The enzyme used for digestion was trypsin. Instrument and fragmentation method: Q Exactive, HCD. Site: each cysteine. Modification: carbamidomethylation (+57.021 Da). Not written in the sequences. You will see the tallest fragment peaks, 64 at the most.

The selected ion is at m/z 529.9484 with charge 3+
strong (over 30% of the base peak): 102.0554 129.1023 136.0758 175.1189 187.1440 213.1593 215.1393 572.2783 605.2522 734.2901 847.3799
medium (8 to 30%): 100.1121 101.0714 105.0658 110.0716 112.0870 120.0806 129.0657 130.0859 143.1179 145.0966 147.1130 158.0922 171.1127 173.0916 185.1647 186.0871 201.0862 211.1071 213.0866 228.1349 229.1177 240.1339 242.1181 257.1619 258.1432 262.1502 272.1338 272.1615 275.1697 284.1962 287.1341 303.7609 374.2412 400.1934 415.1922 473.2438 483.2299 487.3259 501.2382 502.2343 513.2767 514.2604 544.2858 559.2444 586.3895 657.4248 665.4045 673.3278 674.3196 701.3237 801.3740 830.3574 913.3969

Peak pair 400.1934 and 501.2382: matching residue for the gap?
The residue mass of threonine (T) is 101.0477, which matches the gap of 101.0448.

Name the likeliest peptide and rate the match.
RDQTAEETAVLVQK
Confidence: firm

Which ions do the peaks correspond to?
immonium Q: 101.0714
immonium E: 102.0554
immonium R-NH3: 112.0870
y1-H2O+: 129.1023
y1-NH3+: 130.0859
y1+: 147.1130
b4-H2O++: 242.1181
y2-H2O+: 257.1619
y2-NH3+: 258.1432
b2+: 272.1338
internal TAV: 272.1615
y2+: 275.1697
internal AVL: 284.1962
y3+: 374.2412
b3+: 400.1934
a4+: 473.2438
b4-H2O+: 483.2299
y4+: 487.3259
b4+: 501.2382
a5+: 544.2858
b5+: 572.2783
y5+: 586.3895
y6+: 657.4248
a6+: 673.3278
b6+: 701.3237
b7+: 830.3574
b8-H2O+: 913.3969

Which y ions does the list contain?
y1, y2, y3, y4, y5 and y6.

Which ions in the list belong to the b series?
b2, b3, b4, b5, b6 and b7.

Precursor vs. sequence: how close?
Expected m/z 529.9494; deviation -1.9 ppm.